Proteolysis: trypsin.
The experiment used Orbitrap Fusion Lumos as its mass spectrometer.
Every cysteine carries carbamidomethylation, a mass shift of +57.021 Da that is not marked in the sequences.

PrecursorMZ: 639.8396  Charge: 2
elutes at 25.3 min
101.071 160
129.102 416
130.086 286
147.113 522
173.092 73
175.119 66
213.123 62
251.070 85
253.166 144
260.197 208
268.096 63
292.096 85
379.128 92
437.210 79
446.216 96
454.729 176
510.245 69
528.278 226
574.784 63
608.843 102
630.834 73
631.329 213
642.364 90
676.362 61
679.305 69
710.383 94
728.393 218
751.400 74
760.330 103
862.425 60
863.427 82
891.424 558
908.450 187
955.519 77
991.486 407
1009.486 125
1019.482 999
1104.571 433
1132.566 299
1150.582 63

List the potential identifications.
LREEISM(+31.99)QIK
Estimated probability: 90%

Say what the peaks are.
1019.482 is b8, 891.424 is b7, 147.113 is y1, 1104.571 is a9, 129.102 is y1-H2O, 991.486 is a8, 1132.566 is b9, 130.086 is y1-NH3, 528.278 is b4, 728.393 is b6, 631.329 is parent-NH3^2+, 260.197 is y2, 101.071 is Imm-Q, 253.166 is b2-NH3, 1009.486 is y8, 446.216 is b7^2+, 710.383 is b6-H2O, 379.128 is internal SM(+31.99)Q, 251.070 is internal SM(+31.99), 292.096 is internal M(+31.99)Q, 863.427 is a7, 437.210 is b7-H2O^2+, 751.400 is y6, 630.834 is parent-H2O^2+, 510.245 is b8^2+, 574.784 is y9-NH3^2+, 862.425 is y7-H2O

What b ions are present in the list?
b4, b6, b7, b8 and b9.